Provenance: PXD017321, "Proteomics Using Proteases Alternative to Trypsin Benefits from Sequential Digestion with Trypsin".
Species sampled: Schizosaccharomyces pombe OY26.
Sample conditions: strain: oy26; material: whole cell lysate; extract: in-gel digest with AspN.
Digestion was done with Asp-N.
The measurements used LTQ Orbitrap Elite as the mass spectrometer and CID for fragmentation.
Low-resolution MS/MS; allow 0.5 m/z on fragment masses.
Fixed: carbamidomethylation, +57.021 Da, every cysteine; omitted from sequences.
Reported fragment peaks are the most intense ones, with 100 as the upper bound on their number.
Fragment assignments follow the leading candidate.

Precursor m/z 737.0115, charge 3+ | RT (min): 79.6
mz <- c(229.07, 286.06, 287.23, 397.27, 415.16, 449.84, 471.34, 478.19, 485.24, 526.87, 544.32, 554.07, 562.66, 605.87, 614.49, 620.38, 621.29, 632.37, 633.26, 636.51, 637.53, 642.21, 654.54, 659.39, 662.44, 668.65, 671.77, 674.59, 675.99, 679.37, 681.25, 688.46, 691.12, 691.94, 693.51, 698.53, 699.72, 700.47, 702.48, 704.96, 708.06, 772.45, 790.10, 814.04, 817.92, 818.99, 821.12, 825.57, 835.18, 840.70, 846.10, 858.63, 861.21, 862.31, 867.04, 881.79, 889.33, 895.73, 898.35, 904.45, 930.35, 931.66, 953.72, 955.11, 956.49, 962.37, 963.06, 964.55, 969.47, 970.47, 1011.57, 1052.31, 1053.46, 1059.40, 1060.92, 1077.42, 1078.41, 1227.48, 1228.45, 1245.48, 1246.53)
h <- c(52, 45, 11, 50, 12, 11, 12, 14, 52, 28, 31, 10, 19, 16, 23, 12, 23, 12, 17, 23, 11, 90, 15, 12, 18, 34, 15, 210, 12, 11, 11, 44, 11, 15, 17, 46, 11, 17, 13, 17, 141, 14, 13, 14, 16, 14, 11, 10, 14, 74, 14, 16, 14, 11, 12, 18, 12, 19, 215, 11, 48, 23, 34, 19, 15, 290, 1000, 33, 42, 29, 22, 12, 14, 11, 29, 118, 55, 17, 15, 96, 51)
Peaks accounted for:
286.06: y3 +PVA
898.35: b8
969.47: b9 +A
485.24: b9 2+
840.70: b15 2+
642.21: b17 3+ +DE
397.27: y4-H2O
674.59: b18 3+ or b12-H2O 2+
962.37: b17 2+ or y9-H2O
970.47: b9 13C
Proposed sequence: DALAHNYLAPYHDPTDEPVA
Confidence: 0.90
Other candidates: none
Modifications: none
Cleavages seen: 4 of 19
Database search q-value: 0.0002
Protein match: Mitogen-activated protein kinase sty1 (sty1, Q09892)
Location: 292-311
Taxon: Schizosaccharomyces pombe
Measured neutral mass: 2208.013 Da